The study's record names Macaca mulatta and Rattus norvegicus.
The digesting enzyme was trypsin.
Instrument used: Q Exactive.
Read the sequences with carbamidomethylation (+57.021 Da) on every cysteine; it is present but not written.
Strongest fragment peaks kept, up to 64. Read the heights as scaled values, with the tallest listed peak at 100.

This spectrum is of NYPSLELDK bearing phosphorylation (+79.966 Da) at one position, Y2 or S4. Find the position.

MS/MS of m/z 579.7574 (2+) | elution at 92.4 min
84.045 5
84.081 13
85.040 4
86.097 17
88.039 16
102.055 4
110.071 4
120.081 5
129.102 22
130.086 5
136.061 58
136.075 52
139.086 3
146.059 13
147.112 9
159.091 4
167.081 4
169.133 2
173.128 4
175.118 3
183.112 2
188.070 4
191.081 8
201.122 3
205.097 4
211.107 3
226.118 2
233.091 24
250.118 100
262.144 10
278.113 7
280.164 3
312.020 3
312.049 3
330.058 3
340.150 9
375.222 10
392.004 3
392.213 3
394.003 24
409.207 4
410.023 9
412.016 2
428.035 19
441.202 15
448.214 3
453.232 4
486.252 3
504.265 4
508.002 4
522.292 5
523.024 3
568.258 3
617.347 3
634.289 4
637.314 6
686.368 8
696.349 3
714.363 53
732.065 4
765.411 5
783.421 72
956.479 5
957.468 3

Compatible with b2 at 278.113 and y7++ at 441.202: S4. Not compatible: Y2. S4 carries the modification: NYPS(ph)LELDK.

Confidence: 99%
Matched peaks:
a2	250.12
y7-H3PO4	783.42
Imm-Y	136.08
y1-H2O	129.10
Imm-L/I	86.10
Imm-D	88.04
y7++	441.20
Imm-K-NH3	84.08
y3	375.22
y1	147.11
y6-H3PO4	686.37
b2	278.11
y1-NH3	130.09
Imm-E-H2O	84.05
Imm-E	102.06
y4	504.27
y7-H3PO4++	392.21
y5	617.35
y4-H2O	486.25